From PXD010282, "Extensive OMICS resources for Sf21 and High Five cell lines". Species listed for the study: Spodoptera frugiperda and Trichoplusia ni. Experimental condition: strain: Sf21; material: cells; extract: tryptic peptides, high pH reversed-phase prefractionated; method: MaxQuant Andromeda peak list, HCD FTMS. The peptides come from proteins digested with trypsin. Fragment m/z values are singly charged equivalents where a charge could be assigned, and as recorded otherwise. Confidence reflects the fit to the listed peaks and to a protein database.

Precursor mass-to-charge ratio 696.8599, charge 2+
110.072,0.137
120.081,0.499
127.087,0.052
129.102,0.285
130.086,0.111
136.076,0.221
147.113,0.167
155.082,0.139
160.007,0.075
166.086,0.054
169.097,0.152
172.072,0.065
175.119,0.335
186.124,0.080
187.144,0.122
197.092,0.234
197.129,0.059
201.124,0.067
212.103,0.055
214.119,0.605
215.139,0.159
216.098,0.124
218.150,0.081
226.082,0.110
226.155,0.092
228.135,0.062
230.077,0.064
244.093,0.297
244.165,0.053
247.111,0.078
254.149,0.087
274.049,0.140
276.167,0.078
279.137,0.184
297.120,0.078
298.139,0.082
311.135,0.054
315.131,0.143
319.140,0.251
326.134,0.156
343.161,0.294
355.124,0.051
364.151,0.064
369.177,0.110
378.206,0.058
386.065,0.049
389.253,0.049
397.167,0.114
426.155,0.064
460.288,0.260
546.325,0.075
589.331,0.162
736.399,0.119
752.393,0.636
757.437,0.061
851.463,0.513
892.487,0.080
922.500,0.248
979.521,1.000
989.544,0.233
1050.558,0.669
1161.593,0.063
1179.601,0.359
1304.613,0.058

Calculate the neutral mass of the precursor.
1391.705 Da, found by subtracting 1.00728 from the m/z and multiplying the difference by 2.

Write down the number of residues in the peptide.
It contains 13 residues.

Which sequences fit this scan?
VNEAGAVYEALTR [99%]

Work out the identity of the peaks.
136.076 immonium Y; 175.119 y1; 186.124 a2; 187.144 int LT-CO; 197.092 b2-NH3; 197.129 int LT-H2O; 214.119 b2; 215.139 int LT; 216.098 int NE-CO; 226.082 int NE-H2O; 228.135 int GAV; 244.093 int NE; 276.167 y2; 297.120 int NEA-H2O; 315.131 int NEA; 326.134 b3-NH3; 343.161 b3; 364.151 int YEA; 389.253 y3; 460.288 y4; 589.331 y5; 752.393 y6; 851.463 y7; 922.500 y8; 979.521 y9; 1050.558 y10; 1161.593 y11-H2O; 1179.601 y11

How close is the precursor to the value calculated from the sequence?
The error is +0.5 ppm relative to the theoretical m/z of 696.8595.